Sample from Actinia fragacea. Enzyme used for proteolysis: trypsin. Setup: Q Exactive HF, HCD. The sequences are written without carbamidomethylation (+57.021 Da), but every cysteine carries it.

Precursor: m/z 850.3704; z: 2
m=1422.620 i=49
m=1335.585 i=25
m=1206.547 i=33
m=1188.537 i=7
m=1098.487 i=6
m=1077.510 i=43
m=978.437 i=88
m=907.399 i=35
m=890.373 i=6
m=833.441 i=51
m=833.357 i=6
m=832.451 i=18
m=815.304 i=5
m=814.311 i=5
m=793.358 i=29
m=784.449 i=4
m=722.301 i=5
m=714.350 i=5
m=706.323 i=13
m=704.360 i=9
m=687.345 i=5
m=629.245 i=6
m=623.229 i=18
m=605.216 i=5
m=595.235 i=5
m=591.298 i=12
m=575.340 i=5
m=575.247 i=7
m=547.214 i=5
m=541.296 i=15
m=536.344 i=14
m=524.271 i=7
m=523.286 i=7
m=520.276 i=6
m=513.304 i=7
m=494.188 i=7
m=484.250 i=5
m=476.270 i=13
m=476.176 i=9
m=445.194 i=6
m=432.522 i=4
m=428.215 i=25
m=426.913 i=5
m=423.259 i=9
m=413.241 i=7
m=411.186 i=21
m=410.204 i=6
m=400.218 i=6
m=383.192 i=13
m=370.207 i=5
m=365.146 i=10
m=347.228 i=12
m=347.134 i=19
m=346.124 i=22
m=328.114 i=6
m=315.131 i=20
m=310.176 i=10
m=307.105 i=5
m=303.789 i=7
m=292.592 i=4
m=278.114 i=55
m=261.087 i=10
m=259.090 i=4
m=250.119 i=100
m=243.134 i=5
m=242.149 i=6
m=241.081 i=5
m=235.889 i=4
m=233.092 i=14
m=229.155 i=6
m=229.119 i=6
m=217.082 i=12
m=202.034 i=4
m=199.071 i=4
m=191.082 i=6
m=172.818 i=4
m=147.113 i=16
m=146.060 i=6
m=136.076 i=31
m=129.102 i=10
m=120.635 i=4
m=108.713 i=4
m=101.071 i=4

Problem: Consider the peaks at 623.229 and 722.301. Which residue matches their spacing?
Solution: Difference 99.072, in line with valine (V) (residue mass 99.068).

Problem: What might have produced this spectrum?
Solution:
- NYSEEVANSDDETVK (secure, 99%)

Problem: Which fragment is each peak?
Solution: 129.102 y1-H2O; 136.076 immonium Y; 147.113 y1; 199.071 int. SE-H2O; 217.082 int. SE; 229.119 int. EV; 229.155 y2-NH3; 241.081 int. EE-H2O; 250.119 a2; 259.090 int. EE; 261.087 b2-NH3; 278.114 b2; 328.114 int. SEE-H2O; 346.124 int. SEE; 347.134 b3-H2O; 347.228 y3; 365.146 b3; 445.194 y8-H2O++; 476.176 b4-H2O; 476.270 y4; 494.188 b4; 591.298 y5; 595.235 a5; 605.216 b5-H2O; 623.229 b5; 706.323 y6; 722.301 b6; 793.358 y7; 890.373 y8-NH3; 907.399 y8; 978.437 y9; 1077.510 y10; 1188.537 y11-H2O; 1206.547 y11; 1335.585 y12; 1422.620 y13

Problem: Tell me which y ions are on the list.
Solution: y1, y3, y4, y5, y6, y7, y8, y9, y10, y11, y12 and y13.

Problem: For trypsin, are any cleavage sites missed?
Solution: Count: 0.

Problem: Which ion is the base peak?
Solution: It is a2 at m/z 250.119: the first 2 residues (NY), charge 1+, minus CO.